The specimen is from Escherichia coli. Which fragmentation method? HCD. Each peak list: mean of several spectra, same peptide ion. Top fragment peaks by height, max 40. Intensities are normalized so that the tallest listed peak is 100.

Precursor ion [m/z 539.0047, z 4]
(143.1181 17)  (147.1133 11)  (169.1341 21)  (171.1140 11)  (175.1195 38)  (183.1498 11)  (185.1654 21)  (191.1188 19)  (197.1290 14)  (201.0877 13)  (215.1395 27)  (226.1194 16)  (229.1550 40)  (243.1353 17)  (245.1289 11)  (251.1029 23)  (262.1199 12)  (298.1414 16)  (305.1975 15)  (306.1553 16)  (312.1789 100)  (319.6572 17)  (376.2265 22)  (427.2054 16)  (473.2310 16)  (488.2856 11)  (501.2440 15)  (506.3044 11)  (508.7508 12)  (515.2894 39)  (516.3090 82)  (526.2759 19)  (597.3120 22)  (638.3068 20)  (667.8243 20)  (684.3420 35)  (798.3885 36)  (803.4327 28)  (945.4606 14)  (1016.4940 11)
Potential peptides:
- YKLTPEEM(+15.99)EAFNSAVDHR - 95%
PTMs: oxidation on M8 | Calculated monoisotopic mass: 2151.9895 Da | Explained intensity: 37% | Residues the ladder does not order: Y1-T4, P5-E9
Assignments:
(143.1181 17)(?)  (147.1133 11)(?)  (169.1341 21)(?)  (171.1140 11)(?)  (175.1195 38)(y1)  (183.1498 11)(?)  (185.1654 21)(?)  (191.1188 19)(?)  (197.1290 14)(?)  (201.0877 13)(?)  (215.1395 27)(?)  (226.1194 16)(?)  (229.1550 40)(?)  (243.1353 17)(?)  (245.1289 11)(?)  (251.1029 23)(?)  (262.1199 12)(?)  (298.1414 16)(?)  (305.1975 15)(?)  (306.1553 16)(?)  (312.1789 100)(y2)  (319.6572 17)(?)  (376.2265 22)(?)  (427.2054 16)(y3)  (473.2310 16)(y8^2)  (488.2856 11)(b4-H2O)  (501.2440 15)(?)  (506.3044 11)(b4)  (508.7508 12)(y9^2)  (515.2894 39)(?)  (516.3090 82)(?)  (526.2759 19)(y4)  (597.3120 22)(y5)  (638.3068 20)(?)  (667.8243 20)(?)  (684.3420 35)(y6)  (798.3885 36)(y7)  (803.4327 28)(?)  (945.4606 14)(y8)  (1016.4940 11)(y9)